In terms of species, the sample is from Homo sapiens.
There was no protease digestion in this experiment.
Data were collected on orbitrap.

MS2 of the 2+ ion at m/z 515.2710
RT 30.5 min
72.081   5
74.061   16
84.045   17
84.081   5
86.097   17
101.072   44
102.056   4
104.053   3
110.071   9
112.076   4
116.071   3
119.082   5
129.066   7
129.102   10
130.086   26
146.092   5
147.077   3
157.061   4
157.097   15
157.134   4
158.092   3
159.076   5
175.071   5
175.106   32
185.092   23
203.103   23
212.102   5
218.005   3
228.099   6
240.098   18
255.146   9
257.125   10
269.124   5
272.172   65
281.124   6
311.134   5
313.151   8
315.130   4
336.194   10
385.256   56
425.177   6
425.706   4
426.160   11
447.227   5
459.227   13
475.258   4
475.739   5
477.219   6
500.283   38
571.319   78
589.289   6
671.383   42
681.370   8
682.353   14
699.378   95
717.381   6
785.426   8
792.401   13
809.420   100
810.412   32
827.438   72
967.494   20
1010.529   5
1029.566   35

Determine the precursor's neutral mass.
Neutral mass: 1028.527 Da; formula: (m/z − 1.00728) × 2.

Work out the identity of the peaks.
a1	74.061
imm Q-NH3	84.045
imm L/I	86.097
imm Q	101.072
y1-NH3	158.092
a2	175.106
b2-H2O	185.092
b2	203.103
y2-NH3	255.146
int. QQ	257.125
y2	272.172
b3-H2O	313.151
int. QAD	315.130
y3	385.256
y4	500.283
y5	571.319
y6-H2O	681.370
y6-NH3	682.353
y6	699.378
y7-H2O	809.420
y7-NH3	810.412
y7	827.438

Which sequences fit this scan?
#1 TTQQADIPR (prob. 99%)